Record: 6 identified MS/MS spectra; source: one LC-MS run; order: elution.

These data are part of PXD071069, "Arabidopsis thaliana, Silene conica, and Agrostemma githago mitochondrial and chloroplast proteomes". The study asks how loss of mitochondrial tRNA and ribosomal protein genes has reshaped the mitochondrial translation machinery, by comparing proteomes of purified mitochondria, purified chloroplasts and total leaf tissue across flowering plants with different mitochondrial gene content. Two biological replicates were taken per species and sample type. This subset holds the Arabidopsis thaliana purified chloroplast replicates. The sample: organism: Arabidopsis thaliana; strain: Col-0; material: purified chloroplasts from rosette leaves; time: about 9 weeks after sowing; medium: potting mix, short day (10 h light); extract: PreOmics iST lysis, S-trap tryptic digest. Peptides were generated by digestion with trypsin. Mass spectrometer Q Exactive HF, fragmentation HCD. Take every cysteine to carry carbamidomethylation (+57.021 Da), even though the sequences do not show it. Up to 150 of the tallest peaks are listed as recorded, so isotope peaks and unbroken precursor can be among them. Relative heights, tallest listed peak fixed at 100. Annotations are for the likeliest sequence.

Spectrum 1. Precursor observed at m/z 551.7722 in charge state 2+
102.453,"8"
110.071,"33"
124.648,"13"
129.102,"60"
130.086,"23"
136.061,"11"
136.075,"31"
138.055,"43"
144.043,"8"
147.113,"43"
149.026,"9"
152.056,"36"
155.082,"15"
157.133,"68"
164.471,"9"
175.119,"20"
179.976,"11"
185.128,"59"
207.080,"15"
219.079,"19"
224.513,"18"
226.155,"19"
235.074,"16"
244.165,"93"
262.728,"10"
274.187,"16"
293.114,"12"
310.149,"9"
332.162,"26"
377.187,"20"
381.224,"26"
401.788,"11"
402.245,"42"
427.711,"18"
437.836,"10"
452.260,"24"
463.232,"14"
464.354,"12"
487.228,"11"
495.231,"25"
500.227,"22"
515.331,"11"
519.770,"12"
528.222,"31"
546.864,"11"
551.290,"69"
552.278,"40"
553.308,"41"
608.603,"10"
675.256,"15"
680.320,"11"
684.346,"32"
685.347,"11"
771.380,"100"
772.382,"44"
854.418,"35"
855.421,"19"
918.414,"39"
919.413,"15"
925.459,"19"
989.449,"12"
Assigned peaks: 147.113 [y1+]; 244.165 [y2+]; 381.224 [y3+]; 452.260 [y4+]; 684.346 [y6+]; 771.380 [y7+]; 918.414 [y8+]; 989.449 [y9+]; 495.231 [y9++]; 185.128 [b2+]; 332.162 [b3+]; 129.102 [y1-H2O+]; 130.086 [y1-NH3+]; 226.155 [y2-H2O+]; 377.187 [y7-H2O++]; 854.418 [y8-CH4SO+]; 925.459 [y9-CH4SO+]; 463.232 [y9-CH4SO++]; 157.133 [a2+]; 519.770 [precursor-CH4SO++]; 207.080 [internal M(+15.99)S-CO]; 219.079 [internal AM(+15.99)]; 235.074 [internal M(+15.99)S]; 310.149 [internal TAH]; 110.071 [imm(H)]; 685.347 [y6+ isotope]; 772.382 [y7+ isotope]; 855.421 [y8-CH4SO+ isotope]; 919.413 [y8+ isotope]
Shortlist:
1. LAM(+15.99)SMTAHPK [near certain, 99%]

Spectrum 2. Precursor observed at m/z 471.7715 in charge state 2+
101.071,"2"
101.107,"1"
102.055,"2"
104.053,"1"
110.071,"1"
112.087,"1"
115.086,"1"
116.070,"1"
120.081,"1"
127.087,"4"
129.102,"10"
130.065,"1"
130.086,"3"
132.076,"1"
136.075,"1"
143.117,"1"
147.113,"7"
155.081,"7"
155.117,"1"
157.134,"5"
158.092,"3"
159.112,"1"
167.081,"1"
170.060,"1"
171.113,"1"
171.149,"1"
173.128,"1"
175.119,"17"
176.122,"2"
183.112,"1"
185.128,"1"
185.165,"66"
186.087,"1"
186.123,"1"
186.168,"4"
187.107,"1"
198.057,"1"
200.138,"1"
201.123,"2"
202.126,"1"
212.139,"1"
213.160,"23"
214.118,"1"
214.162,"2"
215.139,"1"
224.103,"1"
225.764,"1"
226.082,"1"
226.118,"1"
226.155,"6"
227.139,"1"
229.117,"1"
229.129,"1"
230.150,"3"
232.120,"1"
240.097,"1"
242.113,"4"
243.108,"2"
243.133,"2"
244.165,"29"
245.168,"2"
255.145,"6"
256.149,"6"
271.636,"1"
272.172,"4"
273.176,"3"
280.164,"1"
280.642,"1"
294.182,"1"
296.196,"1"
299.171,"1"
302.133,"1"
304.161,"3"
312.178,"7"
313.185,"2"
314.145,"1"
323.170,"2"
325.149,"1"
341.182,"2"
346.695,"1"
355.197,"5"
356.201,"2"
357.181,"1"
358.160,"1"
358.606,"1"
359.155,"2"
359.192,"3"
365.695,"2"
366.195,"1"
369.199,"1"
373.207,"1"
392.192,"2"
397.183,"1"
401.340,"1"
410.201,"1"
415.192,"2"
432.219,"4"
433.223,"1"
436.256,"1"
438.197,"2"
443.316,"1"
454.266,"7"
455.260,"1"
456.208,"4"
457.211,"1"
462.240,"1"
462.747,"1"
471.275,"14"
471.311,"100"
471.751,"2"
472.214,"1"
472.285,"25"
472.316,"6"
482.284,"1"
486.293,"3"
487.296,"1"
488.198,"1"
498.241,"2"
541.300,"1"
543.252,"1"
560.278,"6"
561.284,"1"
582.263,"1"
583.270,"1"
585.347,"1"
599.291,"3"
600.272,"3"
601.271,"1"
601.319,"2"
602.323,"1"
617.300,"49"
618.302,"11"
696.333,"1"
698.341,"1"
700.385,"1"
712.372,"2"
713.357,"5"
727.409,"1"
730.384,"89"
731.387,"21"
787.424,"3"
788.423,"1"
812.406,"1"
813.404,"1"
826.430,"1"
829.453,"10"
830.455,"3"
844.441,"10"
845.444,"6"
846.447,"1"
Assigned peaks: 175.119 [y1+]; 304.161 [y2+]; 432.219 [y3+]; 560.278 [y4+]; 280.642 [y4++]; 617.300 [y5+]; 730.384 [y6+]; 365.695 [y6++]; 829.453 [y7+]; 213.160 [b2+]; 158.092 [y1-NH3+]; 415.192 [y3-NH3+]; 543.252 [y4-NH3+]; 271.636 [y4-H2O++]; 599.291 [y5-H2O+]; 600.272 [y5-NH3+]; 712.372 [y6-H2O+]; 713.357 [y6-NH3+]; 357.181 [y6-NH3++]; 185.165 [a2+]; 143.117 [internal LG-CO]; 171.113 [internal LG]; 186.087 [internal GQ]; 299.171 [internal LGQ]; 314.145 [internal GQQ]; 101.071 [imm(Q)]; 102.055 [imm(E)]; 112.087 [imm(R-NH3)]; 176.122 [y1+ isotope]; 186.168 [a2+ isotope]; 214.162 [b2+ isotope]; 366.195 [y6++ isotope]; 433.223 [y3+ isotope]; 561.284 [y4+ isotope]; 601.271 [y5-NH3+ isotope]; 618.302 [y5+ isotope]; 731.387 [y6+ isotope]; 830.455 [y7+ isotope]
Shortlist:
1. LVLGQQER [near certain, 99%]

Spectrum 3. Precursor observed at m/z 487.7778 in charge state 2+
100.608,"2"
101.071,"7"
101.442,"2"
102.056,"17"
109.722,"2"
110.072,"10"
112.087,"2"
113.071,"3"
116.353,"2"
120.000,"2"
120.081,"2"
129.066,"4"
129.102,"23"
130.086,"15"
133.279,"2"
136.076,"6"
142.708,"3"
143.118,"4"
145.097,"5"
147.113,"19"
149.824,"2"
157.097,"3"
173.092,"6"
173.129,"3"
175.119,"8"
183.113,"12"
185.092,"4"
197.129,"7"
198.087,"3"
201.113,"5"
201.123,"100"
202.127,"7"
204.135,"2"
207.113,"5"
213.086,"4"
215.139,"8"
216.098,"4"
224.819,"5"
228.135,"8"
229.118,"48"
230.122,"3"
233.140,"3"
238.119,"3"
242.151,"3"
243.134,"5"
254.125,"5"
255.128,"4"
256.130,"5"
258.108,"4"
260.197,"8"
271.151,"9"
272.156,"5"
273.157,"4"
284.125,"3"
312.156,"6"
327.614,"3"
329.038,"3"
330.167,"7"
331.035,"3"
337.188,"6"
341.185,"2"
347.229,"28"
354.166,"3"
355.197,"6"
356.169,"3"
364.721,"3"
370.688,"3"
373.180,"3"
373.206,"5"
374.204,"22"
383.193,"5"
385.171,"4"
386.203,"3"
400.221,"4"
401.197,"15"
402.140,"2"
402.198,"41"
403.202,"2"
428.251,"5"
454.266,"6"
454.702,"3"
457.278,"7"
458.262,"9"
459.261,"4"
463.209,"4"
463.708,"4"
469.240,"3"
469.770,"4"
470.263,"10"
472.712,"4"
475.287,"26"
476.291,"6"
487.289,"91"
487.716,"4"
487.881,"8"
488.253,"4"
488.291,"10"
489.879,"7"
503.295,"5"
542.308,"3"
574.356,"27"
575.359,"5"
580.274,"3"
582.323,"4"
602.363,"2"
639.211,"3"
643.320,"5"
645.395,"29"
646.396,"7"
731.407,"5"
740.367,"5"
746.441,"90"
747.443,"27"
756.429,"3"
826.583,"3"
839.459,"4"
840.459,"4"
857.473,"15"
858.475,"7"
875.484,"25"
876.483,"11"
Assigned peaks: 147.113 [y1+]; 260.197 [y2+]; 347.229 [y3+]; 475.287 [y4+]; 574.356 [y5+]; 645.395 [y6+]; 746.441 [y7+]; 875.484 [y8+]; 229.118 [b2+]; 330.167 [b3+]; 129.102 [y1-H2O+]; 130.086 [y1-NH3+]; 457.278 [y4-H2O+]; 458.262 [y4-NH3+]; 364.721 [y7-H2O++]; 857.473 [y8-H2O+]; 312.156 [b3-H2O+]; 383.193 [b4-H2O+]; 201.123 [a2+]; 145.097 [internal TA-CO]; 173.092 [internal TA]; 198.087 [internal QS-H2O]; 216.098 [internal QS]; 228.135 [internal VQ]; 386.203 [internal AVQS]; 400.221 [internal TAVQ]; 428.251 [internal VQSL]; 101.071 [imm(Q)]; 102.056 [imm(E)]; 202.127 [a2+ isotope]; 230.122 [b2+ isotope]; 459.261 [y4-NH3+ isotope]; 476.291 [y4+ isotope]; 575.359 [y5+ isotope]; 646.396 [y6+ isotope]; 747.443 [y7+ isotope]; 858.475 [y8-H2O+ isotope]; 876.483 [y8+ isotope]
Shortlist:
1. VETAVQSLK [near certain, 99%]

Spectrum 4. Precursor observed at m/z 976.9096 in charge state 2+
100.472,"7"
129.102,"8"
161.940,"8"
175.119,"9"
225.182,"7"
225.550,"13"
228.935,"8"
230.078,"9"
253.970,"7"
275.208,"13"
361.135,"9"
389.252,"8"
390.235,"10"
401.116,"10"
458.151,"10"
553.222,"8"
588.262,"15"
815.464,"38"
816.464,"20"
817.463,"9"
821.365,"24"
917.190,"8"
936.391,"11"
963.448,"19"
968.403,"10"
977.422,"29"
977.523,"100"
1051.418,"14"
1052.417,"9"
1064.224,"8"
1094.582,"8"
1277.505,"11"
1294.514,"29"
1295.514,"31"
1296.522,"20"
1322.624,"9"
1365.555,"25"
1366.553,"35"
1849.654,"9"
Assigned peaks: 275.208 [y2+]; 390.235 [y3+]; 821.365 [y7+]; 936.391 [y8+]; 1051.418 [y9+]; 1294.514 [y11+]; 1365.555 [y12+]; 361.135 [b4+]; 588.262 [b6+]; 129.102 [y1-H2O+]; 458.151 [b5-NH3+]; 968.403 [precursor-NH3++]; 230.078 [internal DN]; 1052.417 [y9+ isotope]; 1295.514 [y11+ isotope]; 1296.522 [y11+ 2nd isotope]; 1366.553 [y12+ isotope]
Shortlist:
1. SSADNLAGWDDSDNDDKK [very likely, 90%]

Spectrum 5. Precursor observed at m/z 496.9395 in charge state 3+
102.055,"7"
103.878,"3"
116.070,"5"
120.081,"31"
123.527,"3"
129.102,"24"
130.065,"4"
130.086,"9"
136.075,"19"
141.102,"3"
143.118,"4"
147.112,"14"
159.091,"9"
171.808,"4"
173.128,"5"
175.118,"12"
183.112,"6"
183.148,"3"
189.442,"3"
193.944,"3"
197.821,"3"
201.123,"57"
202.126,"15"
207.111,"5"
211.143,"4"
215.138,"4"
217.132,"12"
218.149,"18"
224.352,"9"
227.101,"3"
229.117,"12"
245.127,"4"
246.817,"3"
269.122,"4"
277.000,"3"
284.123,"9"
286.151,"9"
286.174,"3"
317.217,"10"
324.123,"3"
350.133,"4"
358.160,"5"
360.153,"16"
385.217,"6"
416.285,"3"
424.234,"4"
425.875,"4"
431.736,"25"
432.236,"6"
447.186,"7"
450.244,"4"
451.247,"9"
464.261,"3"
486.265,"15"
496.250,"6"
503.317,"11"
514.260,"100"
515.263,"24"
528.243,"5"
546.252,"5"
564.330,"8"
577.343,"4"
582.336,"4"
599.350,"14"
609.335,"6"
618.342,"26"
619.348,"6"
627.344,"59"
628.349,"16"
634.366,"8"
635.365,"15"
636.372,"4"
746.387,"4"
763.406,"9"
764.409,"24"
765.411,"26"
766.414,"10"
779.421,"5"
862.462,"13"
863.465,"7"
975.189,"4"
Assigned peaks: 147.112 [y1+]; 218.149 [y2+]; 317.217 [y3+]; 416.285 [y4+]; 503.317 [y5+]; 618.342 [y6+]; 765.411 [y7+]; 862.462 [y8+]; 431.736 [y8++]; 286.151 [b2+]; 385.217 [b3+]; 514.260 [b4+]; 627.344 [b5+]; 129.102 [y1-H2O+]; 130.086 [y1-NH3+]; 201.123 [y2-NH3+]; 269.122 [b2-NH3+]; 609.335 [b5-H2O+]; 102.055 [a1+]; 486.265 [a4+]; 599.350 [a5+]; 183.148 [internal IP-CO]; 211.143 [internal IP]; 217.132 [internal PF-CO]; 229.117 [internal VE]; 245.127 [internal PF]; 286.174 [internal SVV]; 350.133 [internal FDS]; 360.153 [internal PFD]; 447.186 [internal PFDS]; 546.252 [internal PFDSV]; 120.081 [imm(F)]; 202.126 [y2-NH3+ isotope]; 432.236 [y8++ isotope]; 515.263 [b4+ isotope]; 619.348 [y6+ isotope]; 628.349 [b5+ isotope]; 766.414 [y7+ isotope]; 863.465 [y8+ isotope]
Shortlist:
1. ERVEIPFDSVVAK [near certain, 99%]

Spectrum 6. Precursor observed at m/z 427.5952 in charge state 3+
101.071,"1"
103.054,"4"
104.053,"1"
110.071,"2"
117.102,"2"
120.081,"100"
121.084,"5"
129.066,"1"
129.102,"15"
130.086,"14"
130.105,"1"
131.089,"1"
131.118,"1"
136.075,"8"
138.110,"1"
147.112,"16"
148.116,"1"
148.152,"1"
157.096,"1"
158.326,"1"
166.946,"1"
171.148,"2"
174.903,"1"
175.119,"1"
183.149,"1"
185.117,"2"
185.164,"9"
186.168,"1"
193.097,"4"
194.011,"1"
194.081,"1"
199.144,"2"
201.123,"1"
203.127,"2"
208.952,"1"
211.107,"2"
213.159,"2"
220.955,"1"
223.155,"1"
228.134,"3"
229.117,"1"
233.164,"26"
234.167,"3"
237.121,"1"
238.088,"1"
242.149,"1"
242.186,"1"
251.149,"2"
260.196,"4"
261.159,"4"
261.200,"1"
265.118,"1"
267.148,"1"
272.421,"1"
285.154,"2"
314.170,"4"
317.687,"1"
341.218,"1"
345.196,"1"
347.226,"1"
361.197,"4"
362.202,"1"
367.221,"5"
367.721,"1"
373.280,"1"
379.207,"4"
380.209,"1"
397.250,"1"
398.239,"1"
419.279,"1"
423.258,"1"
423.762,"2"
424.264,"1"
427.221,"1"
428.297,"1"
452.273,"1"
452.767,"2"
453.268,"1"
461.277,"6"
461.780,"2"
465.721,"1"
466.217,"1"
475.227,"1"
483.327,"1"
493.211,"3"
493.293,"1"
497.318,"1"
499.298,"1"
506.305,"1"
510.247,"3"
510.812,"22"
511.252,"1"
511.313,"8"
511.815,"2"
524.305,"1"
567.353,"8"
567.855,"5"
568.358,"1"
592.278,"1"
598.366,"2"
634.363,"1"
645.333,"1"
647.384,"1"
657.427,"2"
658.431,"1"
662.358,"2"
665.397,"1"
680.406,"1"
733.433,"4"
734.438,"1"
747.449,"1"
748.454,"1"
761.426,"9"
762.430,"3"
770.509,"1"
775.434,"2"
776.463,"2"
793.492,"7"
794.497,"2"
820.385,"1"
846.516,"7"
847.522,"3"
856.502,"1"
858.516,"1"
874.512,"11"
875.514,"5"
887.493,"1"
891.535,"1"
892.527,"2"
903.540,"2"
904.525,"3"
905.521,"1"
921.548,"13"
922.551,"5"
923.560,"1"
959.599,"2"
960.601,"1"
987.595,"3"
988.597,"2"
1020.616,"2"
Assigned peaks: 147.112 [y1+]; 260.196 [y2+]; 423.258 [y3+]; 524.305 [y4+]; 680.406 [y5+]; 793.492 [y6+]; 397.250 [y6++]; 921.548 [y7+]; 461.277 [y7++]; 1020.616 [y8+]; 510.812 [y8++]; 567.353 [y9++]; 261.159 [b2+]; 858.516 [b7+]; 129.102 [y1-H2O+]; 130.086 [y1-NH3+]; 242.186 [y2-H2O+]; 776.463 [y6-NH3+]; 903.540 [y7-H2O+]; 904.525 [y7-NH3+]; 452.273 [y7-H2O++]; 452.767 [y7-NH3++]; 233.164 [a2+]; 185.164 [internal LV-CO]; 213.159 [internal LV]; 228.134 [internal VQ]; 237.121 [internal TY-CO]; 242.149 [internal QL]; 265.118 [internal TY]; 341.218 [internal LVQ]; 497.318 [internal VQLR]; 499.298 [internal QLRT]; 101.071 [imm(Q)]; 120.081 [imm(F)]; 136.075 [imm(Y)]; 121.084 [imm(F) isotope]; 130.105 [y1-H2O+ isotope]; 131.089 [y1-NH3+ isotope]; 148.116 [y1+ isotope]; 186.168 [internal LV-CO isotope]; 234.167 [a2+ isotope]; 261.200 [y2+ isotope]; 453.268 [y7-NH3++ isotope]; 461.780 [y7++ isotope]; 511.313 [y8++ isotope]; 511.815 [y8++ 2nd isotope]; 567.855 [y9++ isotope]; 568.358 [y9++ 2nd isotope]; 794.497 [y6+ isotope]; 905.521 [y7-NH3+ isotope]; 922.551 [y7+ isotope]; 923.560 [y7+ 2nd isotope]
Shortlist:
1. FLVQLRTYLK [near certain, 99%]